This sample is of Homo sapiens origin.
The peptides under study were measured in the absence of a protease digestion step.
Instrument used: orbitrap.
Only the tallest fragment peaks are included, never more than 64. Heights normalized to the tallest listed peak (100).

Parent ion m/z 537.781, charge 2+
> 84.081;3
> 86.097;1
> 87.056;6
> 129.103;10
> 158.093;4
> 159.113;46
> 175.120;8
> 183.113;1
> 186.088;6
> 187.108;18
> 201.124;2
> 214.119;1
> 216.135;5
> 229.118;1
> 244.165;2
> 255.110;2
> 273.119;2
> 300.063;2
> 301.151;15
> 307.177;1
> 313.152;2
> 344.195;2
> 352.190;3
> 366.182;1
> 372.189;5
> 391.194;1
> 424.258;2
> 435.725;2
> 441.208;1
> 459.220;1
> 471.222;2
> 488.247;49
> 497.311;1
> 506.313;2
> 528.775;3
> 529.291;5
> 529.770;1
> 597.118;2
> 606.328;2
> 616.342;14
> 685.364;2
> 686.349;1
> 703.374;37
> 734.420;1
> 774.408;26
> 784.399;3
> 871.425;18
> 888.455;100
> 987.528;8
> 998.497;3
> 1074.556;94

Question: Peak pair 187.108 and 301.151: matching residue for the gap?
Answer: The observed gap, 114.043, agrees with the residue mass of asparagine (N), 114.043.

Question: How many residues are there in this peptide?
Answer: A total of 10 residues.

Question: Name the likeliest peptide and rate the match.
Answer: SVNASKPSER (prob. 99%)

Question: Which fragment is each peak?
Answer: imm(K-17) 84.081 | imm(N) 87.056 | y1-17 158.093 | a2 159.113 | y1 175.120 | int. NA 186.088 | b2 187.108 | int. VN 214.119 | int. SK 216.135 | int. NAS-18 255.110 | int. NAS 273.119 | b3 301.151 | a4 344.195 | y6^2 352.190 | b4 372.189 | y3 391.194 | y8-18^2 435.725 | b5-18 441.208 | b5 459.220 | y4-17 471.222 | y4 488.247 | p-18^2 528.775 | y5 616.342 | y6-18 685.364 | y6-17 686.349 | y6 703.374 | y7 774.408 | y8-17 871.425 | y8 888.455 | y9 987.528 | p 1074.556

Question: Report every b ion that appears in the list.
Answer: b2, b3, b4 and b5.

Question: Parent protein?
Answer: Serine/threonine-protein kinase PLK1 (PLK1, P53350), residues 383 to 392.

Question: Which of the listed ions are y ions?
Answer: y1, y3, y4, y5, y6, y7, y8 and y9.